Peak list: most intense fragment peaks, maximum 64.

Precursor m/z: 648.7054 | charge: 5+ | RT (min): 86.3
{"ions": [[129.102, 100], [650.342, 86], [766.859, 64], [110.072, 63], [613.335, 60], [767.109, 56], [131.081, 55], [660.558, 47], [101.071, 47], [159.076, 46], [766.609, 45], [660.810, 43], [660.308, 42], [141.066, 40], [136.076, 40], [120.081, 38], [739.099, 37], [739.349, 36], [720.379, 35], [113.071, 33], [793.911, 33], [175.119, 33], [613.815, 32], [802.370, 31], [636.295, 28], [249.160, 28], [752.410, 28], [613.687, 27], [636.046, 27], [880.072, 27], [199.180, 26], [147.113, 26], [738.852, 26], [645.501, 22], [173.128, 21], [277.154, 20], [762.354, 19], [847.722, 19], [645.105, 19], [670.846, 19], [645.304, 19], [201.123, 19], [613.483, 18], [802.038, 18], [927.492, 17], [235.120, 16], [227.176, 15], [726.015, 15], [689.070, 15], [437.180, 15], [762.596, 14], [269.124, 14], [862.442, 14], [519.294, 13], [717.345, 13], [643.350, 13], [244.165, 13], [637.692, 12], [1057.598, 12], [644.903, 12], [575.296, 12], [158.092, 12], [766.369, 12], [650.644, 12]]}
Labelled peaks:
mz,ion
110.072,imm H
613.335,y10++
131.081,a2+
101.071,imm Q
159.076,b2+
141.066,b2-H2O+
136.076,imm Y
120.081,imm F
720.379,y12++
793.911,y13++
175.119,y1+
802.370,y19+++ iso1
880.072,y21+++
645.501,precursor-NH3^5 iso2
847.722,y20+++
645.105,precursor-NH3^5
670.846,y11++
645.304,precursor-NH3^5 iso1
802.038,y19+++
269.124,b3-H2O+
862.442,y14++
644.903,precursor-H2O^5
575.296,y14+++
158.092,y1-NH3+
Match: GTQSLNPHNDYC[+57.0215]QHFVDTGHRPQNFIR isolated at M+1
Reliability: low, 60%
Close rivals: GTQSLN[+0.9840]PHNDYC[+57.0215]QHFVDTGHRPQNFIR - very low, 10%; GTQSLNPHN[+0.9840]DYC[+57.0215]QHFVDTGHRPQNFIR - very low, 10%; GTQSLNPHNDYC[+57.0215]Q[+0.9840]HFVDTGHRPQNFIR - very low, 5%
Protein: N(6)-adenosine-methyltransferase non-catalytic subunit METTL14 (METTL14, Q9HCE5) | Protein positions: 109-135 | Protein's organism: Homo sapiens | Precursor neutral mass: 3238.491 Da (M+1 peak)

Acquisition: The sample was obtained from Homo sapiens. Digest: trypsin. MS/MS fragmentation: HCD.